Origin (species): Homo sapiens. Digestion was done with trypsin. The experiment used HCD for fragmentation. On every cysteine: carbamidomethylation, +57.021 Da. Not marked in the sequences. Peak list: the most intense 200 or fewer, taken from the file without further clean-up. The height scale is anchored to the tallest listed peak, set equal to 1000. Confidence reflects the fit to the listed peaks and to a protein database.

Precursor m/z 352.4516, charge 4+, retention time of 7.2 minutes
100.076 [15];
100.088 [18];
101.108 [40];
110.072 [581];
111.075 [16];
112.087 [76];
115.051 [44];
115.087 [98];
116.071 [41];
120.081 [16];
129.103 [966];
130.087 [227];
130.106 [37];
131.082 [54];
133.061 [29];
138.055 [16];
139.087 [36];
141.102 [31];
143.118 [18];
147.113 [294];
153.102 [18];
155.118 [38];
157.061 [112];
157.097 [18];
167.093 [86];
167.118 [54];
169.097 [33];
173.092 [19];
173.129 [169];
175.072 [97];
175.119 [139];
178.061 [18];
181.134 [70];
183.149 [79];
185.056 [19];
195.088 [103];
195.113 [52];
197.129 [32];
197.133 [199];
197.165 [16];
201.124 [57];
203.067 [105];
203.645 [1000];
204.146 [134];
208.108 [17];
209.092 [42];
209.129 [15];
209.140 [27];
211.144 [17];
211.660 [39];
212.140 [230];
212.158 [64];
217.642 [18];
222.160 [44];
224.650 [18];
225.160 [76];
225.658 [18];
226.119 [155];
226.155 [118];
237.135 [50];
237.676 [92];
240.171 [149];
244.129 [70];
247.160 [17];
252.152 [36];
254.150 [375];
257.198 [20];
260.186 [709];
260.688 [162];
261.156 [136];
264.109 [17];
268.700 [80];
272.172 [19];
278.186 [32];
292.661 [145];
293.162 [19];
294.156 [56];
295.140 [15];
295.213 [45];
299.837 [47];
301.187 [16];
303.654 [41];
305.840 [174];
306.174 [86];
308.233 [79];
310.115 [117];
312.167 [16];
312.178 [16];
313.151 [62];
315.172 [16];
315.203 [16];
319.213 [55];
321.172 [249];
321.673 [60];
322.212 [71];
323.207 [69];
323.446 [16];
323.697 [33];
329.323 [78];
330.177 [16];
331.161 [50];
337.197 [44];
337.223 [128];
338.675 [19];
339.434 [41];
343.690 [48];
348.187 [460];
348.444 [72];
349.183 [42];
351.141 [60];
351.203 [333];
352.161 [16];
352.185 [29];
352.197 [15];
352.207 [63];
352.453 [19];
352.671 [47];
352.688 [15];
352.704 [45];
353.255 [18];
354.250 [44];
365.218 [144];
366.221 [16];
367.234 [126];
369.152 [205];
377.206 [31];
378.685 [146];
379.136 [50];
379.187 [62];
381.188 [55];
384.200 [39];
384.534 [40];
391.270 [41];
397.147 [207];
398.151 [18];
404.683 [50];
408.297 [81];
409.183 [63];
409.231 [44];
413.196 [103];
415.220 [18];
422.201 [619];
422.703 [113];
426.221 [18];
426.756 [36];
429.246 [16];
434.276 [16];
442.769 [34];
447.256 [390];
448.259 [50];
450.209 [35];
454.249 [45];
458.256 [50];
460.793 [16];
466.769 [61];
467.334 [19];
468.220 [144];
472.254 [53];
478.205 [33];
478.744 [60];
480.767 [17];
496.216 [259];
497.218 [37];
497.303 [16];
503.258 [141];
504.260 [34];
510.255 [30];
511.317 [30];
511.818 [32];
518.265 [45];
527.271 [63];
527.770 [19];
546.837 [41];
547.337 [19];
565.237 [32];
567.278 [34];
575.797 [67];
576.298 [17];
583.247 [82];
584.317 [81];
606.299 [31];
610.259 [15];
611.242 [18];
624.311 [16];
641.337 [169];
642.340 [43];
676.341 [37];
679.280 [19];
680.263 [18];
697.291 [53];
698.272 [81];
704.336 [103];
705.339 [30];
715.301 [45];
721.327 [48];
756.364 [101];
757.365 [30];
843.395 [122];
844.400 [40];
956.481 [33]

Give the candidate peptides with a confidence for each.
KKPPLSN(+0.98)GHVSNK
Probability: 99%

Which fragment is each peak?
m/z 147.113: y1
m/z 261.156: y2
m/z 131.082: y2^2+
m/z 348.187: y3
m/z 447.256: y4
m/z 584.317: y5
m/z 292.661: y5^2+
m/z 641.337: y6
m/z 321.172: y6^2+
m/z 756.364: y7
m/z 378.685: y7^2+
m/z 843.395: y8
m/z 422.201: y8^2+
m/z 956.481: y9
m/z 478.744: y9^2+
m/z 527.271: y10^2+
m/z 575.797: y11^2+
m/z 384.200: y11^3+
m/z 257.198: b2
m/z 129.103: b2^2+
m/z 354.250: b3
m/z 226.155: b4^2+
m/z 480.767: b9^2+
m/z 130.087: y1-NH3
m/z 244.129: y2-NH3
m/z 330.177: y3-H2O
m/z 331.161: y3-NH3
m/z 429.246: y4-H2O
m/z 624.311: y6-NH3
m/z 312.167: y6-H2O^2+
m/z 413.196: y8-H2O^2+
m/z 518.265: y10-H2O^2+
m/z 240.171: b2-NH3
m/z 337.223: b3-NH3
m/z 434.276: b4-NH3
m/z 217.642: b4-NH3^2+
m/z 472.254: b9-NH3^2+
m/z 101.108: a1
m/z 167.093: int. GH-CO
m/z 167.118: int. PP-CO
m/z 173.129: int. LS-CO
m/z 175.072: int. SN(+0.98)-CO
m/z 183.149: int. PL-CO
m/z 185.056: int. SN(+0.98)-H2O
m/z 195.088: int. GH
m/z 195.113: int. PP
m/z 201.124: int. LS
m/z 203.067: int. SN(+0.98)
m/z 209.140: int. HV-CO
m/z 211.144: int. PL
m/z 237.135: int. HV
m/z 294.156: int. GHV
m/z 310.115: int. N(+0.98)GH
m/z 323.207: int. KPP
m/z 381.188: int. GHVS
m/z 397.147: int. SN(+0.98)GH
m/z 409.183: int. N(+0.98)GHV
m/z 510.255: int. PPLSN(+0.98)
m/z 567.278: int. PPLSN(+0.98)G
m/z 110.072: imm. H
m/z 111.075: imm. H isotope
m/z 293.162: y5^2+ isotope
m/z 321.673: y6^2+ isotope
m/z 379.187: y7^2+ isotope
m/z 384.534: y11^3+ isotope
m/z 398.151: int. SN(+0.98)GH isotope
m/z 422.703: y8^2+ isotope
m/z 448.259: y4 isotope
m/z 527.770: y10^2+ isotope
m/z 576.298: y11^2+ isotope
m/z 642.340: y6 isotope
m/z 757.365: y7 isotope
m/z 844.400: y8 isotope

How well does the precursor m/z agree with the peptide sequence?
The calculated m/z comes out at 352.4492, for an error of +6.8 ppm.

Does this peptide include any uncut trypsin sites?
Total missed: 1 (after K1).

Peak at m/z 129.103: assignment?
m/z 129.103 corresponds to b2^2+, i.e. the first 2 residues (KK), charge 2+.